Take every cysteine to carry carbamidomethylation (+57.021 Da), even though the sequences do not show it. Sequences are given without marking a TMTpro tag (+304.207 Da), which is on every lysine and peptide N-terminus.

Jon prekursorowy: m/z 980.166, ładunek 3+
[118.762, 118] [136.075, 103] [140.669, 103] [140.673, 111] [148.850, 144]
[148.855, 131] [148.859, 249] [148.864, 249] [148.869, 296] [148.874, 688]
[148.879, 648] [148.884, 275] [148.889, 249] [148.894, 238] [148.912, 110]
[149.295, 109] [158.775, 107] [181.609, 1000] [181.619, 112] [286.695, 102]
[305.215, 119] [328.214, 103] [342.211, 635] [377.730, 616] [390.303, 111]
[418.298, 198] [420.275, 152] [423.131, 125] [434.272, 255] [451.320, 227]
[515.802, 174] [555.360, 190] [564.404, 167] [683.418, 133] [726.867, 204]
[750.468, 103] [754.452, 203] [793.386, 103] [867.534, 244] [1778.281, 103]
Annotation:
- y1 +K, 451.320
- y2 +I, 564.404
- y4 +GE, 750.468
- b1 +I, 418.298
- b2 +H, 555.360
- b3 +Q, 683.418
- b3++, 342.211
- b4 +A, 754.452
- b4++, 377.730
- b5 +L, 867.534
- b5++, 434.272
- b6++ +Y, 515.802
- b9++ +CFD, 726.867
- a1, 390.303
- int CFD, 423.131
- imm. Y, 136.075
- intact tag, 305.215
Likeliest peptide: IHQALYCFDYDLEESGEIK - very strong
Chemical formula: C120[13C]14H202N26[15N]4O41S; Theoretical neutral mass: 2937.4716 Da; Bond coverage: 10 of 18; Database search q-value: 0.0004; Precursor neutral mass: 2937.476 Da; Order taken from the database: C7-D9, Y10-S15, G16-E17

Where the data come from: Sample source (organism): Homo sapiens. Sample conditions: material: Merkel cell carcinoma cells. Cleavage enzyme: trypsin. Instrument and fragmentation method: Orbitrap Eclipse, HCD.